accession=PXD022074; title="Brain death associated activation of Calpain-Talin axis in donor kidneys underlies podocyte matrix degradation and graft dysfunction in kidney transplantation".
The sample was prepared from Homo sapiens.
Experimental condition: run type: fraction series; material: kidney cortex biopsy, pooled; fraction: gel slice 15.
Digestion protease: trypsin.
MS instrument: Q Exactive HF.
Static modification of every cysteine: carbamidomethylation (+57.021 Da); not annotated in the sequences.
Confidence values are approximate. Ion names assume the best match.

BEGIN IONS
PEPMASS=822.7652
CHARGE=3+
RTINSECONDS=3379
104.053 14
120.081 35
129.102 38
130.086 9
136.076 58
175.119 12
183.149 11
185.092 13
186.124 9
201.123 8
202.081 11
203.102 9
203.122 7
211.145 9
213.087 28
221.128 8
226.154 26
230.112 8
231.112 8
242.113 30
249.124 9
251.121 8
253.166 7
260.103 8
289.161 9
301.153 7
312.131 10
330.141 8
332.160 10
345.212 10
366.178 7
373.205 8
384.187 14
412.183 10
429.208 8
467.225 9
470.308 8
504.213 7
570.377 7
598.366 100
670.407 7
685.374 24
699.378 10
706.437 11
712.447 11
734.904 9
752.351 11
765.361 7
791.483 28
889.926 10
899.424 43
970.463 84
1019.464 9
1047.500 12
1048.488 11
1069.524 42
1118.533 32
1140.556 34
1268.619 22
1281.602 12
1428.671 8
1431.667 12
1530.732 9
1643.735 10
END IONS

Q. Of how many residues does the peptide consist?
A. Residues: 22.

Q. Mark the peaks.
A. 598.366 [b5], 970.463 [y8], 136.076 [immonium Y], 899.424 [y7], 1069.524 [y9], 120.081 [immonium F], 1140.556 [y10], 213.087 [internal-PD], 226.154 [internal-PK], 1268.619 [y12], 185.092 [internal-PD-CO], 175.119 [y1], 1431.667 [y13], 752.351 [y6], 699.378 [b13(2+)], 186.124 [b3(2+)], 470.308 [b4], 201.123 [internal-TV], 230.112 [y4-NH3(2+)], 366.178 [internal-AFF], 253.166 [b2-NH3], 765.361 [y14-NH3(2+)]

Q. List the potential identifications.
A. IRTVQPKPDYGAAVAFFEETAR
Confidence: 0.99

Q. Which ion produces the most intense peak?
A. The annotation at m/z 598.366 is b5, which stands for the first 5 residues (IRTVQ), charge 1+.

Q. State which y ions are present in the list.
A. y1, y6, y7, y8, y9, y10, y12 and y13.

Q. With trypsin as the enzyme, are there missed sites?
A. 1, C-terminal to R2.